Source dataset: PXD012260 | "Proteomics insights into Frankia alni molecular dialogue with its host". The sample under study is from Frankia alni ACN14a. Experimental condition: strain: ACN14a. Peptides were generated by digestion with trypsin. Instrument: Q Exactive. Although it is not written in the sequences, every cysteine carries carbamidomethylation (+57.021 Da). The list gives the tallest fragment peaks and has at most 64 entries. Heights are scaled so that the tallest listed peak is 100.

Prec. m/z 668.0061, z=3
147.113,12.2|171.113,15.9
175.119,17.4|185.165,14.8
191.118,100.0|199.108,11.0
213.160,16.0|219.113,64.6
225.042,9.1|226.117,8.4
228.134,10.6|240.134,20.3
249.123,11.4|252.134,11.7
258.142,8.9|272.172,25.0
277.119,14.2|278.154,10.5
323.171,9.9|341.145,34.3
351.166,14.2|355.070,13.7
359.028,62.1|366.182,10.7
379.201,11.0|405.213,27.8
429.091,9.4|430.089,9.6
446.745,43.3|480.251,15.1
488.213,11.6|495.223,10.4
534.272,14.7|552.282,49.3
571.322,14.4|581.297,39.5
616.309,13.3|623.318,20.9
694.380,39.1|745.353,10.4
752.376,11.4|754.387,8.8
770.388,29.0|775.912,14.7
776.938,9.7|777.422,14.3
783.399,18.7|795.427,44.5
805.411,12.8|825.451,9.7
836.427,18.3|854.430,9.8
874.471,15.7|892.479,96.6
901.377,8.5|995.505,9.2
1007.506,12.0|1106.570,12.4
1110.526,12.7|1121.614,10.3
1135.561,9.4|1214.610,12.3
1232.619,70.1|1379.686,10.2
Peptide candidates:
* FAFEKFPGADPTLTTTMK | almost certain, 99%
Chemical formula: C93H140N20O27S
Precursor error: +2.4 ppm
Matched intensity: 67%
Bond coverage: 15 of 17
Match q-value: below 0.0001
Protein match: Carbamoyl phosphate synthase large chain (carB, Q0RF81)
Protein positions: 361-378
Order taken from the database: F1-A2, G8-A9
Ions assigned:
* 147.113 = y1
* 171.113 = PT-CO internal
* 191.118 = a2
* 199.108 = PT internal
* 219.113 = b2
* 226.117 = PGA internal
* 249.123 = FE-CO internal
* 277.119 = FE internal
* 278.154 = y2
* 341.145 = PGAD internal
* 366.182 = b3
* 379.201 = y3
* 405.213 = FEK internal
* 446.745 = y8(2+)
* 480.251 = y4
* 495.223 = b4
* 552.282 = FEKF internal
* 581.297 = y5
* 623.318 = b5
* 694.380 = y6
* 752.376 = b6-H2O
* 770.388 = b6
* 777.422 = y7-H2O
* 795.427 = y7
* 874.471 = y8-H2O
* 892.479 = y8
* 995.505 = b9
* 1007.506 = y9
* 1110.526 = b10
* 1135.561 = y11
* 1214.610 = y12-H2O
* 1232.619 = y12
* 1379.686 = y13